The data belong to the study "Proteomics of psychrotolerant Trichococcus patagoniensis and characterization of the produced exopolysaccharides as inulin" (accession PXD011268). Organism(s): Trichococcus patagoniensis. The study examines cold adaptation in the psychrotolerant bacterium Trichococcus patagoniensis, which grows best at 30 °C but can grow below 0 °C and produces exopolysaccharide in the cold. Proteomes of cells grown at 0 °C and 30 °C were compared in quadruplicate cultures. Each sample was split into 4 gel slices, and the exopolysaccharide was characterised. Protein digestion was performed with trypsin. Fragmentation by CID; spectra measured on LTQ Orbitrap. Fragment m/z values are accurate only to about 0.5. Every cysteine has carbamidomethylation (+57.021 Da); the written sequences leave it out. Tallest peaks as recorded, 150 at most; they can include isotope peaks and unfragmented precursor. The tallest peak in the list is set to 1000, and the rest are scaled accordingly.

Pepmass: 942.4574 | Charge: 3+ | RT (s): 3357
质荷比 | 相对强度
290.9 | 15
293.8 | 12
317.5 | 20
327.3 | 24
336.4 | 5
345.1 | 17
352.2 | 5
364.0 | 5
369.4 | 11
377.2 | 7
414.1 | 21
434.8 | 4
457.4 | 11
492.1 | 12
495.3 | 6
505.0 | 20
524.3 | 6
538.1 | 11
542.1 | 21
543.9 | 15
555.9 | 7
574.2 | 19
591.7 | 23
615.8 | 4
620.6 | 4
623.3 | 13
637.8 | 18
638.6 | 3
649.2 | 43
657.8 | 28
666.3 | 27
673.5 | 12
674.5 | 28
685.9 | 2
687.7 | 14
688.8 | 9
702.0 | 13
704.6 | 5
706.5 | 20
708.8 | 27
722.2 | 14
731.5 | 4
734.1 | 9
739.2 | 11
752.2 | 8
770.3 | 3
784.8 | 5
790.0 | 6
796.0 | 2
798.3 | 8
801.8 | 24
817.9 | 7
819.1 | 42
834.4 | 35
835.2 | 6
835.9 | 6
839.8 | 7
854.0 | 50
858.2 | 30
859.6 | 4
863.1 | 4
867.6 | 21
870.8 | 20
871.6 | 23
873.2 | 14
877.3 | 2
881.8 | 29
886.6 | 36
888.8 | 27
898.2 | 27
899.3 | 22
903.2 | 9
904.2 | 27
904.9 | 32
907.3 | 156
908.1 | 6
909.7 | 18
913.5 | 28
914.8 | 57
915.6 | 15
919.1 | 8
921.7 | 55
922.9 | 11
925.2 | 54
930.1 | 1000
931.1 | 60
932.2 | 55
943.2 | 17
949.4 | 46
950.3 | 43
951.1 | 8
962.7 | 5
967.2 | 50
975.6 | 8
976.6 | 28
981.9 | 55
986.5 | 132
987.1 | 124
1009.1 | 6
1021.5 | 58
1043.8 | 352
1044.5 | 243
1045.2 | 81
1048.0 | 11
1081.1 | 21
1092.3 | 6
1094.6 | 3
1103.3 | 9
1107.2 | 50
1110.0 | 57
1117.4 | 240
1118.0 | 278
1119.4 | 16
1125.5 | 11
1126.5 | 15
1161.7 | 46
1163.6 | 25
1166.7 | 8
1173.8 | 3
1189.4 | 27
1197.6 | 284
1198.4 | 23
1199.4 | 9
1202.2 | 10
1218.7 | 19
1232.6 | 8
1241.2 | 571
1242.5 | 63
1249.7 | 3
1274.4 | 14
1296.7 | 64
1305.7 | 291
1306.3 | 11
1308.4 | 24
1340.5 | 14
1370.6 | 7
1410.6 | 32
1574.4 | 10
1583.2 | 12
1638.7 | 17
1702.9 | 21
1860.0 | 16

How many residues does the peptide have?
24 residues in total.

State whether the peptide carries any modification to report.
No reportable modification.

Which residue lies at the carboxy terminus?
Arginine (R)

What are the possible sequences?
#1 NTESCFDIPVAFGLDDLEETIRQR 99%

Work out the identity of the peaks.
414.1 [b(4)-18]; 854.0 [b(7)]; 930.1 [y(16)^2]; 967.2 [b(8)]; 986.5 [y(17)^2]; 1043.8 [y(18)^2]; 1044.5 [y(8)]; 1118.0 [y(19)^2]; 1197.6 [y(20)^2]; 1241.2 [y(21)^2]; 1305.7 [y(22)^2]

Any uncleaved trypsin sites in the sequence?
1 missed: after R22.